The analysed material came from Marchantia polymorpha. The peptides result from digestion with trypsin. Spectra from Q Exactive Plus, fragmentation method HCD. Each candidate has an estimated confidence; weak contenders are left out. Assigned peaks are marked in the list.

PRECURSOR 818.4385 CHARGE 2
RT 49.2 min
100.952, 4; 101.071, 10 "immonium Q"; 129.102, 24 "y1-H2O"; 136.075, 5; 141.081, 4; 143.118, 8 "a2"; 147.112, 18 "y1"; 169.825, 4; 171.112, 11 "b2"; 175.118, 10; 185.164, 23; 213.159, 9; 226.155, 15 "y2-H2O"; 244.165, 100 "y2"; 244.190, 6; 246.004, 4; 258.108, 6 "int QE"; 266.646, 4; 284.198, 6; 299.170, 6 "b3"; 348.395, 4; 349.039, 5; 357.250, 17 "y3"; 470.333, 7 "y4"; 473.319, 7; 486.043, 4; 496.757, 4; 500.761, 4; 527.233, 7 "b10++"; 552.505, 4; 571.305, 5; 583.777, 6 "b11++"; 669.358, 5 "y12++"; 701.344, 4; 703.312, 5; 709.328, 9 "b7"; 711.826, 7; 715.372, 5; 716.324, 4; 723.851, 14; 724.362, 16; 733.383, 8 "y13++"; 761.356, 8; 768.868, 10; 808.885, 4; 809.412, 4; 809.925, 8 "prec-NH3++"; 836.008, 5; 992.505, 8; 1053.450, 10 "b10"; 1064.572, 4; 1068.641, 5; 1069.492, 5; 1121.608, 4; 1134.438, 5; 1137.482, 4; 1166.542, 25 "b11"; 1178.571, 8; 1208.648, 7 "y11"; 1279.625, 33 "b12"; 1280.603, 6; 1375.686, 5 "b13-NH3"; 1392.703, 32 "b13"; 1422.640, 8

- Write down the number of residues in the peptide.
  The peptide is 15 residues long.

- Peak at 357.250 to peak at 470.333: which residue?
  Gap 113.083: leucine or isoleucine (L/I), residue mass 113.084.

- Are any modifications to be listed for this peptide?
  Modifications to report: none.

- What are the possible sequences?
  {"AVQESGHNTEIILPK": "99%"}

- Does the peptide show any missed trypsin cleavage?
  No missed cleavages.

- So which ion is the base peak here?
  Assignment for m/z 244.165: y2, i.e. the last 2 residues (PK), charge 1+.

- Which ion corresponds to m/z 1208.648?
  mz=1208.648; ion=y11; description=the last 11 residues (SGHNTEIILPK), charge 1+